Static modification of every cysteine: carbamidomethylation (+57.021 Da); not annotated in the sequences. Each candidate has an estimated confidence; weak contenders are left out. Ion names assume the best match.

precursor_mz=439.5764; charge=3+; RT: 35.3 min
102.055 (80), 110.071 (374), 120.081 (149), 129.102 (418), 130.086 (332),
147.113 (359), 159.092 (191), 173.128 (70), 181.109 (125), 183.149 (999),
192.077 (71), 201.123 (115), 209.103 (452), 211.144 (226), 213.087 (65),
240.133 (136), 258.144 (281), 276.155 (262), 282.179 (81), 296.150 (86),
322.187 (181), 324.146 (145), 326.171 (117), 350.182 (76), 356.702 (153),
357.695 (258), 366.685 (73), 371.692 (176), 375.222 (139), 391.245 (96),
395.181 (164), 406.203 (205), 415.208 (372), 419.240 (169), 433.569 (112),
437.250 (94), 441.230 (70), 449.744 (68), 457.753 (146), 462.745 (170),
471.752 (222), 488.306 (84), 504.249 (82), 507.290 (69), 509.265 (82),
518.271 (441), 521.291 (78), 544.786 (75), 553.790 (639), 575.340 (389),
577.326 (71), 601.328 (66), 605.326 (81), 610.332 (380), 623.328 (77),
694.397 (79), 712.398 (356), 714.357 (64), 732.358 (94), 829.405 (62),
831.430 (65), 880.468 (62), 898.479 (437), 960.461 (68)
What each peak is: a2 (183.149), y9++ (553.790), int. AH (209.103), y8++ (518.271), y7 (898.479), y1-H2O (129.102), y5 (575.340), y10++ (610.332), imm. H (110.071), b7++ (415.208), y1 (147.113), y6 (712.398), y1-NH3 (130.086), y2-H2O (258.144), y2 (276.155), b2 (211.144), b8++ (471.752), b7-H2O++ (406.203), imm. W (159.092), int. IAH (322.187), b6++ (371.692), b8-H2O++ (462.745), b4 (419.240), int. AHW (395.181), y6++ (356.702), int. HW (324.146), y3 (375.222), int. AH-CO (181.109), int. SL (201.123), p-H2O+++ (433.569), a4 (391.245), int. HSLV (437.250), int. HW-CO (296.150), y4 (488.306), y8-H2O++ (509.265), b3 (282.179), imm. E (102.055), y9-H2O++ (544.786), int. SL-CO (173.128), y7-NH3++ (441.230), y7++ (449.744), y10-H2O++ (601.328), b7 (829.405), y7-H2O (880.468)
Best hit: PIAHWHSLVEK
How sure: 0.99
Elemental formula: C62H93N17O15; Mass error: +2.8 ppm; Matched intensity: 84%; Bond coverage: 10 of 10; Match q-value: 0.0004; Neutral mass: 1315.707 Da; Order not fixed by the main ion series: none

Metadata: Experimental condition: run type: standard; material: synthetic tryptic peptide pool. Peptides were fragmented with HCD and the spectra were recorded on Orbitrap Fusion ETD. The sample consists of synthetic peptides.